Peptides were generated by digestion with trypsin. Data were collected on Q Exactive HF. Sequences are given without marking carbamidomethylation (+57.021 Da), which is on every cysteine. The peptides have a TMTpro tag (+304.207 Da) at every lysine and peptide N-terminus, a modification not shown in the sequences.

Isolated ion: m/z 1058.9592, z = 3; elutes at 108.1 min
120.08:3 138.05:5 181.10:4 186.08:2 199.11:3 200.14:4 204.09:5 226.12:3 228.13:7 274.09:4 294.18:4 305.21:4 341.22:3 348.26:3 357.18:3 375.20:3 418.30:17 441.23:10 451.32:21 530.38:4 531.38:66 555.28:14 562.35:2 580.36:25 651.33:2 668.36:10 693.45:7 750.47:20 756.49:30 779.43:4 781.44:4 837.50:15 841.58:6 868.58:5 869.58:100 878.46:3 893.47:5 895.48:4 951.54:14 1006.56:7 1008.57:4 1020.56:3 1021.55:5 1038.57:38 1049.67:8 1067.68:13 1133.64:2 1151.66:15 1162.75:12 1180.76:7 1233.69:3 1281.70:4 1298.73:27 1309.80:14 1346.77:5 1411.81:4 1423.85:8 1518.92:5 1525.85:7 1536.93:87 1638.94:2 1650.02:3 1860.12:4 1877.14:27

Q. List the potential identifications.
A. LIPQLPTLENLLNIFISNSGIEK
Estimated probability: 0.99

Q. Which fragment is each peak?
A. 120.08 F immonium, 181.10 PT-H2O internal, 199.11 PT internal, 200.14 NL-CO internal, 226.12 PQ internal, 228.13 NL internal, 305.21 tag ion, 341.22 NLL internal, 357.18 LEN internal, 375.20 NIF internal, 418.30 b1, 441.23 PTLE internal, 451.32 y1, 531.38 b2, 555.28 PTLEN internal, 562.35 y2-H2O, 580.36 y2, 668.36 PTLENL internal, 693.45 y3, 750.47 y4, 756.49 b4, 837.50 y5, 841.58 a5, 869.58 b5, 951.54 y6, 1020.56 y7-H2O, 1021.55 y7-NH3, 1038.57 y7, 1049.67 b7-H2O, 1067.68 b7, 1133.64 y8-H2O, 1151.66 y8, 1162.75 b8-H2O, 1180.76 b8, 1281.70 y9-NH3, 1298.73 y9, 1309.80 b9, 1411.81 y10, 1423.85 b10, 1518.92 b11-H2O, 1525.85 y11, 1536.93 b11, 1638.94 y12, 1650.02 b12, 1860.12 b14-NH3, 1877.14 b14